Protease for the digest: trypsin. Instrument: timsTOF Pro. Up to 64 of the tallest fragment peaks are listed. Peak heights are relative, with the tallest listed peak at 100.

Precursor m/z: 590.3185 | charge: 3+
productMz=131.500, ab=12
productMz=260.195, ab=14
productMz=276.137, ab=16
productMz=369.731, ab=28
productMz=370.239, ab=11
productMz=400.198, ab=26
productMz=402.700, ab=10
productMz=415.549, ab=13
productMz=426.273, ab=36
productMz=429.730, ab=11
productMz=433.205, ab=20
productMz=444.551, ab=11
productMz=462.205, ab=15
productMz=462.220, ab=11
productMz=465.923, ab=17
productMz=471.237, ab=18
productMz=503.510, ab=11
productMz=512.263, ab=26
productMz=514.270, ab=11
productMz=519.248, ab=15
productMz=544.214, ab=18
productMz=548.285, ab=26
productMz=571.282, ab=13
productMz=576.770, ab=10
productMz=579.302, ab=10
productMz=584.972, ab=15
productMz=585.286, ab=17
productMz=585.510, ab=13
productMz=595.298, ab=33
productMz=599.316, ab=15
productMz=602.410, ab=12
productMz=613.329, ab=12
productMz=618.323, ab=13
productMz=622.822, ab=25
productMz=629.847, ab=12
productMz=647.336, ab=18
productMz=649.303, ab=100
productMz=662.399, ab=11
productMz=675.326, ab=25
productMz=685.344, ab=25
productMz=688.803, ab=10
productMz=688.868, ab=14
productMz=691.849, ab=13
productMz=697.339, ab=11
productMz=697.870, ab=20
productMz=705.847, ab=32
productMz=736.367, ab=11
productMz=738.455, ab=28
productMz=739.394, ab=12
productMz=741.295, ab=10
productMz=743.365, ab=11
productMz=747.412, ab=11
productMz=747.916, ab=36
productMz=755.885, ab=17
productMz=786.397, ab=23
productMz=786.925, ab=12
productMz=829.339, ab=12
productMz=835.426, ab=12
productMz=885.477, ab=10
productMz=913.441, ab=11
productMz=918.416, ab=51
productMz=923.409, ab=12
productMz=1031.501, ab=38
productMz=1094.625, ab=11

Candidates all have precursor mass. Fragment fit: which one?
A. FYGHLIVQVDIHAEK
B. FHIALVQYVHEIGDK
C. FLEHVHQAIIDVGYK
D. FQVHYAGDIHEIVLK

D fits best. Per candidate, the matched b and y ions number 1 for A, 0 for B, 0 for C and 13 for D.

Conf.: near certain
Peak assignments: 260.195 = y2, 738.455 = y6, 369.731 = y6++, 426.273 = y7++, 1094.625 = y10, 747.412 = y13++, 276.137 = b2, 512.263 = b4, 675.326 = b5, 918.416 = b8, 1031.501 = b9, 649.303 = b11++, 705.847 = b12++, 688.868 = y12-H2O++, 697.339 = b12-NH3++, 647.336 = a5, 400.198 = int. VHY, 471.237 = int. VHYA